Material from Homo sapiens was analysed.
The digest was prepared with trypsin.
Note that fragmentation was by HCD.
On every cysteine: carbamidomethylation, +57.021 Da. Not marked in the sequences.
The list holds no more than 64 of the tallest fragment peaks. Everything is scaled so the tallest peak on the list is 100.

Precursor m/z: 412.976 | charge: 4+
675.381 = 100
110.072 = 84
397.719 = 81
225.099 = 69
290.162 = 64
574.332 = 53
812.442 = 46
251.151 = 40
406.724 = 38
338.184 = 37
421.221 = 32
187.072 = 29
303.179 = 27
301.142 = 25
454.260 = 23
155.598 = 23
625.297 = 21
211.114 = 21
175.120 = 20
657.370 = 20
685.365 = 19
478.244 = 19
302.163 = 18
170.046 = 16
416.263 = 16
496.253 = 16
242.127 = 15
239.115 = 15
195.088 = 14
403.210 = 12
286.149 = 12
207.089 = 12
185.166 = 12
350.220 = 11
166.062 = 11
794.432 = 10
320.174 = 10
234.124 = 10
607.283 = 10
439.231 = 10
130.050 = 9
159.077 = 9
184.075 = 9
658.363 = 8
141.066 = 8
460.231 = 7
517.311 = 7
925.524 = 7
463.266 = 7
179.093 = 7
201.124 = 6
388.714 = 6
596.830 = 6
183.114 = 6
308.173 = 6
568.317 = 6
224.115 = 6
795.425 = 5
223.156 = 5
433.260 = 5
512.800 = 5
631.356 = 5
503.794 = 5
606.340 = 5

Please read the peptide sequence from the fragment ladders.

The precursor ion (m/z 412.976, charge 4+) has a neutral mass of 1647.875 Da.

y ions: C-terminus first, starting mass water plus a proton (19.018):
y1 175.120: +156.102 = R
y2 303.179: +128.059 = Q
y3 416.263: +113.084 = L/I
y4 517.311: +101.048 = T
y5 574.332: +57.021 = G
y6 675.381: +101.049 = T
y7 812.442: +137.061 = H
y8 925.524: +113.082 = L/I
Final y -> MH+: 723.36 = a gap of unknown composition

b series | from N-terminus | start H+ (1.007):
b2 225.099: +224.092 = a gap (could be H + S, in either order)
b3 338.184: +113.085 = L/I
b4 439.231: +101.047 = T
b5 496.253: +57.022 = G
b6 625.297: +129.044 = E

The complement of y 925.524 lies 99.07 from b 625.297: V

That gives {224.092}LTGEVLHTGTLQR; these steps do not settle the rest. Mass does not tell L from I, so L stands for either.

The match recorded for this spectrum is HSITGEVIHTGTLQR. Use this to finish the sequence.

224.092 = HS (calculated 224.091)
Whole peptide: calculated 1647.869 Da, measured 1647.875.

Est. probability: 99%
Labelled peaks: {"175.120": "y1+ +R", "303.179": "y2+ +Q", "416.263": "y3+ +L", "517.311": "y4+ +T", "574.332": "y5+ +G", "675.381": "y6+ +T", "812.442": "y7+ +H", "406.724": "y7++", "925.524": "y8+ +I", "463.266": "y8++", "512.800": "y9++ +V", "225.099": "b2+ +HS", "338.184": "b3+ +I", "439.231": "b4+ +T", "496.253": "b5+ +G", "625.297": "b6+ +E", "286.149": "y2-NH3+", "657.370": "y6-H2O+", "794.432": "y7-H2O+", "397.719": "y7-H2O++", "454.260": "y8-H2O++", "503.794": "y9-H2O++", "568.317": "y10-H2O++", "596.830": "y11-H2O++", "207.089": "b2-H2O+", "320.174": "b3-H2O+", "421.221": "b4-H2O+", "211.114": "b4-H2O++", "478.244": "b5-H2O+", "607.283": "b6-H2O+", "141.066": "int TG-H2O", "159.077": "int TG", "183.114": "int SI-H2O", "187.072": "int GE", "201.124": "int SI", "223.156": "int IH-CO", "239.115": "int HT", "251.151": "int IH", "350.220": "int VIH", "110.072": "imm(H)"}